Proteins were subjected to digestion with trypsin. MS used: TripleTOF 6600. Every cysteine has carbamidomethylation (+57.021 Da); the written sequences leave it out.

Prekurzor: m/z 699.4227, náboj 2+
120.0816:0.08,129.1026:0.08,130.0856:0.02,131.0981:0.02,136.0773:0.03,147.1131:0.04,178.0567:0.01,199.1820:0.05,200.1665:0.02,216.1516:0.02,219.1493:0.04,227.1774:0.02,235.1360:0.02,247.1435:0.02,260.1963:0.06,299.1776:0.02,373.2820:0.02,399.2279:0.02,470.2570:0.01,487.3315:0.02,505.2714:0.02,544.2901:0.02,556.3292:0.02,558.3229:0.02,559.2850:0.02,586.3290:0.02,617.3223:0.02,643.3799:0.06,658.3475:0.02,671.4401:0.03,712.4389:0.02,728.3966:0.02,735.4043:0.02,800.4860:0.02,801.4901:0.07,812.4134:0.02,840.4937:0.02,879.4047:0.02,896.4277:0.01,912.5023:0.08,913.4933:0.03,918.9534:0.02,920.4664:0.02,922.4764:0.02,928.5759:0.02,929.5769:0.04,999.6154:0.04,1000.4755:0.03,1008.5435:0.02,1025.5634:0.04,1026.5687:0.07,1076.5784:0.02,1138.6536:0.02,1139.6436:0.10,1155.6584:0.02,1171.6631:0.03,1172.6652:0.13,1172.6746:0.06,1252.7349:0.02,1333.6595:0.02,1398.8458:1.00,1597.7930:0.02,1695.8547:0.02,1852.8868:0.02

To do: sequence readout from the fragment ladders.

The precursor is at m/z 699.4227, its charge is 2+, and its neutral mass is 1396.831 Da.

From a start of water plus a proton (19.018), the y ions read from the C-terminal end:
y1 147.1131: +128.0953 = K
y2 260.1963: +113.0832 = L/I
y3 373.2820: +113.0857 = L/I
y4 487.3315: +114.0495 = N
y6 671.4401: +184.1086 = possibly A + L/I (order not shown)
y7 800.4860: +129.0459 = E
y8 928.5759: +128.0899 = K
y9 999.6154: +71.0395 = A
y11 1171.6631: +172.0477 = possibly D + G (order not shown)
Going from the last y ion to the whole peptide (MH+): 226.18 = a mass that would fit L/I + L/I

b-ion series, N-terminus onward, starting at 1.007 (a proton):
b2 227.1774: +226.1701 = a mass that would fit L/I + L/I
b4 399.2279: +172.0505 = possibly D + G (order not shown)
b5 470.2570: +71.0291 = A
b(n) 840.4937: +370.2367 = unidentified residues
b(n) 1025.5634: +185.0697 = possibly A + N, or G + Q (order not shown)
b(n) 1138.6536: +113.0902 = L/I
MH+ - H2O - last b ion: 241.17 = possibly K + L/I (order not shown)

Across the two ladders, b 840.4937 to the complement of y 671.4401: 113.09 = L/I
Across the two ladders, b 840.4937 to the complement of y 487.3315: 71.02 = A

Partial sequence: [gap 226.1701][gap 172.0505]AKELANLLK. L = Leu or Ile.

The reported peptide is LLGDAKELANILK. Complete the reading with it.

226.1701: LL, 226.168 by calculation
172.0505: GD, 172.048 by calculation
Total: 1396.829 Da calculated, 1396.831 Da from the precursor.

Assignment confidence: 0.99
Annotation: 129.1026 is y1-H2O | 130.0856 is y1-NH3 | 147.1131 is y1 | 199.1820 is a2 | 227.1774 is b2 | 260.1963 is y2 | 373.2820 is y3 | 399.2279 is b4 | 470.2570 is b5 | 487.3315 is y4 | 586.3290 is y11 2+ | 671.4401 is y6 | 800.4860 is y7 | 840.4937 is b8 | 928.5759 is y8 | 999.6154 is y9 | 1008.5435 is b10-NH3 | 1025.5634 is b10 | 1138.6536 is b11 | 1171.6631 is y11